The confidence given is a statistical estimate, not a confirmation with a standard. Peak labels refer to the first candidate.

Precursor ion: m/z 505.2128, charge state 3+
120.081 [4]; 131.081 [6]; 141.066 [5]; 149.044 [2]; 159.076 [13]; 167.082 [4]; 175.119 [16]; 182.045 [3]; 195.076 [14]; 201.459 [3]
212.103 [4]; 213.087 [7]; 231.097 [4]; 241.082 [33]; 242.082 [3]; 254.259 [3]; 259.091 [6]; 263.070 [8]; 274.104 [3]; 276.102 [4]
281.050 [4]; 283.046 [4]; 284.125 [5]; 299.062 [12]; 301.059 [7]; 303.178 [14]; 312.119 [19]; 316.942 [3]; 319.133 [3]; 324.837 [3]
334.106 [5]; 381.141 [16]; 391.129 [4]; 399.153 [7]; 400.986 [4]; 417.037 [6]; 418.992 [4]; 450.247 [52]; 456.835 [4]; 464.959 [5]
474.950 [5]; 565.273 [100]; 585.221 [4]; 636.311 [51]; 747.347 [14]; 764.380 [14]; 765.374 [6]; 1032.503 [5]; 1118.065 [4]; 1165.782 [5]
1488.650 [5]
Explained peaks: 175.119 (y1); 303.178 (y2); 450.247 (y3); 565.273 (y4); 636.311 (y5); 259.091 (b2); 747.347 (y6-NH3); 241.082 (b2-H2O); 312.119 (b3-H2O); 399.153 (b4-H2O); 585.221 (b6-H2O); 231.097 (a2); 131.081 (int AS-CO); 141.066 (int AS-H2O); 159.076 (int AS); 263.070 (int DM[Oxidation]); 274.104 (int SAD); 276.102 (int M[Oxidation]Q); 334.106 (int ADM[Oxidation]); 391.129 (int DM[Oxidation]Q); 120.081 (imm(F))
Top candidate: EEASADM[Oxidation]QADFQR
Estimated confidence: 99%
Precursor mass error: +1.0 ppm
Matched intensity: 69%
Bond coverage: 6 of 12
Order not fixed by the main ion series: A3-Q8

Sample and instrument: The sample is from Homo sapiens. Cleavage enzyme: trypsin. For these spectra the fragmentation method was HCD.